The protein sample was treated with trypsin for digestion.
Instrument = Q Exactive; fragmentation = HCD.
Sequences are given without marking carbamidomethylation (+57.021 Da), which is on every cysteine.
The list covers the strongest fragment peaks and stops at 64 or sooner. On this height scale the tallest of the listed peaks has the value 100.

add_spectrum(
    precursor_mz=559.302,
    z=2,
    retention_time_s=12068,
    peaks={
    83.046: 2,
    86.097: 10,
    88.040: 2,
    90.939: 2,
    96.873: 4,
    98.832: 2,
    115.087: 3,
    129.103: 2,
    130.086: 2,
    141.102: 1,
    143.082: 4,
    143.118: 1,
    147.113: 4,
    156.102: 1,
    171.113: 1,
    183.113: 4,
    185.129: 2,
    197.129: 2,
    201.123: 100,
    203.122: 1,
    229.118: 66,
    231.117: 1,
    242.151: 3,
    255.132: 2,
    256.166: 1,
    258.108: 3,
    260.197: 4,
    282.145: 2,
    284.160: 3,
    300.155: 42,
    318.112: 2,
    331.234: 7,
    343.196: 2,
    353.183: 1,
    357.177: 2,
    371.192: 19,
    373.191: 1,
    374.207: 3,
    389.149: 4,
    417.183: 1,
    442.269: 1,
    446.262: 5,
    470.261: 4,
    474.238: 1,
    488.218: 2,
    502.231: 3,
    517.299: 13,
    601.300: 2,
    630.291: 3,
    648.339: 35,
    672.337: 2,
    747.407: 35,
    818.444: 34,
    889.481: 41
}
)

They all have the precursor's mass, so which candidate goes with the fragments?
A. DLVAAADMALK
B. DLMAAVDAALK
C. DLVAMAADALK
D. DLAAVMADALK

D. b and y ions matched: 7 for A, 8 for B, 9 for C and 16 for D.

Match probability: 99%
Peak identities: 86.097 -> L/I immonium, 88.040 -> a1+, 115.087 -> int. AA-CO, 129.103 -> y1-H2O+, 130.086 -> y1-NH3+, 143.082 -> int. AA, 143.118 -> int. AV-CO, 147.113 -> y1+, 171.113 -> int. AV, 185.129 -> int. LA, 201.123 -> a2+, 203.122 -> int. VM-CO, 229.118 -> b2+, 231.117 -> int. VM, 242.151 -> int. AAV, 256.166 -> int. LAA, 258.108 -> int. ADA, 260.197 -> y2+, 282.145 -> b3-H2O+, 300.155 -> b3+, 318.112 -> int. MAD, 331.234 -> y3+, 343.196 -> a4+, 353.183 -> b4-H2O+, 371.192 -> b4+, 373.191 -> int. AAVM, 374.207 -> y7++, 389.149 -> int. MADA, 417.183 -> int. VMAD, 442.269 -> a5+, 446.262 -> y4+, 470.261 -> b5+, 517.299 -> y5+, 601.300 -> b6+, 648.339 -> y6+, 672.337 -> b7+, 747.407 -> y7+, 818.444 -> y8+, 889.481 -> y9+